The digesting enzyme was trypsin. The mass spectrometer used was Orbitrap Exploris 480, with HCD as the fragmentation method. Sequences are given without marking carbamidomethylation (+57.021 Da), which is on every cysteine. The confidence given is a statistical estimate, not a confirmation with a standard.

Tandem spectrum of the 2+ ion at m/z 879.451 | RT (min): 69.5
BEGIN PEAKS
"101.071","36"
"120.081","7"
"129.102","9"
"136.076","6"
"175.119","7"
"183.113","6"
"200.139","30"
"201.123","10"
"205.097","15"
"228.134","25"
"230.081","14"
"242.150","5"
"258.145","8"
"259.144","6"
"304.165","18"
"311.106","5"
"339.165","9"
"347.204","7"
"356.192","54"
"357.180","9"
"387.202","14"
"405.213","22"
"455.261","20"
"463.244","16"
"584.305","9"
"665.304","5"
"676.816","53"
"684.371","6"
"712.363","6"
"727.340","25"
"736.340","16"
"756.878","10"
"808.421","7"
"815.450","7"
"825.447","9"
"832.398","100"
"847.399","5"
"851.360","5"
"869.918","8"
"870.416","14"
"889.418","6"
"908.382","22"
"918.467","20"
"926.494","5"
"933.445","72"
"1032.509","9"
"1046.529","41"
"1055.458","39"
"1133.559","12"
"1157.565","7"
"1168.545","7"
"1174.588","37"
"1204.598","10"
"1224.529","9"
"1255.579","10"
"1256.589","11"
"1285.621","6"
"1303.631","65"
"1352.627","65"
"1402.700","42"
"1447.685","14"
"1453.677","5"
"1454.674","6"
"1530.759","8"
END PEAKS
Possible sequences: {"NLQVEQLTPMQEATR": 0.90}
Modifications: none
Chemical formula: C73H124N22O26S
Explained intensity: 54%
Cleavages seen: 9 of 14
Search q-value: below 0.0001
Peak identities: 175.12 y1 | 347.20 y3 | 832.40 y7 | 933.45 y8 | 1046.53 y9 | 1174.59 y10 | 1303.63 y11 | 1402.70 y12 | 1530.76 y13 | 228.13 b2 | 356.19 b3 | 455.26 b4 | 584.31 b5 | 712.36 b6 | 825.45 b7 | 926.49 b8 | 1157.57 y10-NH3 | 1285.62 y11-H2O | 756.88 y13-H2O++ | 339.17 b3-NH3 | 808.42 b7-NH3 | 200.14 a2 | 684.37 a6 | 242.15 internal LQ | 357.18 internal QVE | 101.07 imm(Q)
Probably co-isolated: FGVTPSIFGDASDCRK [z=2] - 205.10 b2 | 304.17 b3 | 405.21 b4 | 463.24 y3 | 665.30 y5 | 736.34 y6 | 1055.46 y9 | 1168.55 y10 | 1255.58 y11 | 1352.63 y12 | 1453.68 y13